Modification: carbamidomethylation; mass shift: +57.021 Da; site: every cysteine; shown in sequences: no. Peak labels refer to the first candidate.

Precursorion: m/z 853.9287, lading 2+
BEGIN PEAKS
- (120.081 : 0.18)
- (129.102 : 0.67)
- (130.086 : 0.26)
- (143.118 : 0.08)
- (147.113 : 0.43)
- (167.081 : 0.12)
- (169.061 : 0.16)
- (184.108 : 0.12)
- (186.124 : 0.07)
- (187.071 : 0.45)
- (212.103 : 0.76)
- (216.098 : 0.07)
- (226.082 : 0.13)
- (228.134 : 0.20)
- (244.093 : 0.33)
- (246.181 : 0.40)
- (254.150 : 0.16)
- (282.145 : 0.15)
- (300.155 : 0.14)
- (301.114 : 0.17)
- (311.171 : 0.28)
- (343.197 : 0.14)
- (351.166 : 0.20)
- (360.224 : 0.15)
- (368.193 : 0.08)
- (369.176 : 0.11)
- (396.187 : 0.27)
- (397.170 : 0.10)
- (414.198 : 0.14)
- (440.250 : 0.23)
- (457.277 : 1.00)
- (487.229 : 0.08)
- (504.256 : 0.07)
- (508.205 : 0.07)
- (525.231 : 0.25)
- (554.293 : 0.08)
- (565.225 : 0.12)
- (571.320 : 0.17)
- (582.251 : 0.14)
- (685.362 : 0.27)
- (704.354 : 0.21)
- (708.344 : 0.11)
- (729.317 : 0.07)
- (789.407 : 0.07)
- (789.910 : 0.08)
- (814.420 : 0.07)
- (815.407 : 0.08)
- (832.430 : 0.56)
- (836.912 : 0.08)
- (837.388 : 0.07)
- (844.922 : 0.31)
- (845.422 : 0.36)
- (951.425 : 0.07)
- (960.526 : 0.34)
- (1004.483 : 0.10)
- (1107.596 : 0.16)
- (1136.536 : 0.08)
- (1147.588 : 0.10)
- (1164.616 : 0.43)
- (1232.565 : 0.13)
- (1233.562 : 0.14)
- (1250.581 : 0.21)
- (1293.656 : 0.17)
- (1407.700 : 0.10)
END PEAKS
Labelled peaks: 147.11 = y1 | 246.18 = y2 | 360.22 = y3 | 457.28 = y4 | 571.32 = y5 | 685.36 = y6 | 832.43 = y7 | 960.53 = y8 | 1107.60 = y9 | 1164.62 = y10 | 1293.66 = y11 | 1407.70 = y12 | 704.35 = y12^2+ | 789.41 = y14^2+ | 187.07 = b2 | 300.16 = b3 | 414.20 = b4 | 1136.54 = b10 | 1250.58 = b11 | 129.10 = y1-H2O | 130.09 = y1-NH3 | 343.20 = y3-NH3 | 440.25 = y4-NH3 | 815.41 = y7-NH3 | 1147.59 = y10-NH3 | 169.06 = b2-H2O | 282.15 = b3-H2O | 396.19 = b4-H2O | 397.17 = b4-NH3 | 525.23 = b5-H2O | 582.25 = b6-H2O | 729.32 = b7-H2O | 1004.48 = b9-H2O | 1232.57 = b11-H2O | 1233.56 = b11-NH3 | 844.92 = precursor-H2O^2+ | 845.42 = precursor-NH3^2+ | 184.11 = NP-CO internal | 212.10 = NP internal | 216.10 = NE-CO internal | 226.08 = NE-H2O internal | 228.13 = LN internal | 244.09 = NE internal | 301.11 = NEG internal | 311.17 = PNV internal | 504.26 = KFNN internal | 120.08 = F immonium | 789.91 = y14^2+ isotope
Top hit: EGLNEGFKFNNPNVK
Confidence: 99%
Formula: C76H115N21O24
Calculated monoisotopic mass: 1705.8424 Da
Backbone bonds with an ion: 14 of 14
Protein match: Iron-binding protein IscA (iscA, B6EGX7)
Protein positions: 82-96
Measured neutral mass: 1705.843 Da
Order not fixed by the main ion series: none

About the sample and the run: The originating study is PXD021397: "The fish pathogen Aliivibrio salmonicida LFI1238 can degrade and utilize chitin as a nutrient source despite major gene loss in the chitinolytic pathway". The sample analysed here came from Aliivibrio salmonicida LFI1238. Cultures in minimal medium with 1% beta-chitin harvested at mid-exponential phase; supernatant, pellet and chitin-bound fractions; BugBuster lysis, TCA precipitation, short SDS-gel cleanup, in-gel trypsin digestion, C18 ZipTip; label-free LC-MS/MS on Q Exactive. The digestion used trypsin. Tandem mass spectra were obtained on Q Exactive by means of HCD fragmentation.